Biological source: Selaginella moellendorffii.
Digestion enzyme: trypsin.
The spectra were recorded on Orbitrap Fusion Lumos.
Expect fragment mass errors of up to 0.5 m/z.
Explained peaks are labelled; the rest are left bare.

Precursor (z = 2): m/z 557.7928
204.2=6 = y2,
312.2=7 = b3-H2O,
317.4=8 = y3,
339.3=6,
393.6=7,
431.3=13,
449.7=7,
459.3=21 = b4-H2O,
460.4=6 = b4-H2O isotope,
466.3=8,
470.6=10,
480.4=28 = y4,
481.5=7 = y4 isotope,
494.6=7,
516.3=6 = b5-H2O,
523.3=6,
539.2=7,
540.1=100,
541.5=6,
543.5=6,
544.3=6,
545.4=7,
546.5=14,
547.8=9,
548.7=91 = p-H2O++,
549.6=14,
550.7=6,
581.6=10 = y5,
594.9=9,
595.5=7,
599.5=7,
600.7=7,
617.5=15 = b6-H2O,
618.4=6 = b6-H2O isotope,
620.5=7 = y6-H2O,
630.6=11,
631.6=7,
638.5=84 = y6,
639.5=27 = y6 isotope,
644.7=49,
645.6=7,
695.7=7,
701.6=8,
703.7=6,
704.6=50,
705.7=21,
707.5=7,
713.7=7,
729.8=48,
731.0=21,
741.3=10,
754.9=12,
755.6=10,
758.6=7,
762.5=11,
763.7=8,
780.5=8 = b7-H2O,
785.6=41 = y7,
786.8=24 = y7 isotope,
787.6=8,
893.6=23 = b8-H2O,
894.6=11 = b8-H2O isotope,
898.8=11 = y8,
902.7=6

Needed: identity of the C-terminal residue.
K = lysine.

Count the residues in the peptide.
10 residues long.

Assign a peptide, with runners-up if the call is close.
{"ESLFGTYLGK": "99%"}

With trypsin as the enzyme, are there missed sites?
The peptide contains none.

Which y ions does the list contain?
y2, y3, y4, y5, y6, y7 and y8.

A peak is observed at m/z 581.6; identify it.
The peak at m/z 581.6 is y5: the last 5 residues (TYLGK), charge 1+.

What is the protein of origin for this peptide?
Oxidoreductase (SELMODRAFT_451007, D8RT01), residues 326 to 335 (not unique: other genes encoding it, 1).